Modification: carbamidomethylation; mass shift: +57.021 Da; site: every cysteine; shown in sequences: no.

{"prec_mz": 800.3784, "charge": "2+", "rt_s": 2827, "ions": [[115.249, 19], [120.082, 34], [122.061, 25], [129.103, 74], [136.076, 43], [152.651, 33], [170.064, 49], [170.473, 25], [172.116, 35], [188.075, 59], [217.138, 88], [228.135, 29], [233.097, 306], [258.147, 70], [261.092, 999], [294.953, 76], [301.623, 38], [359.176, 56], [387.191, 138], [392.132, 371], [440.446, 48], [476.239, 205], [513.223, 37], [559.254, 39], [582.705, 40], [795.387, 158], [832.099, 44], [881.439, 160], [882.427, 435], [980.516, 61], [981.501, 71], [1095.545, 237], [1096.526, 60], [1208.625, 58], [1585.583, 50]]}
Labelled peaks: 476.239 = y4; 795.387 = y7; 882.427 = y8; 981.501 = y9; 1095.545 = y10; 1208.625 = y11; 261.092 = b2; 392.132 = b3; 129.103 = y1-H2O; 258.147 = y2-H2O; 387.191 = y3-H2O; 233.097 = a2; 228.135 = int IN; 359.176 = int MIN; 136.076 = Imm-Y
Putative peptide: MEMINVSGYVAQ[+0.9840]EK
P(correct): 99%
Could also be: none
Modifications: deamidation on Q12
Elemental formula: C68H110N16O24S2
Error: +6.4 ppm
Backbone bonds with an ion: 7 of 13
Protein's organism: Homo sapiens

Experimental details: Source organism: Homo sapiens. The peptides result from digestion with trypsin. Fragmentation technique: HCD.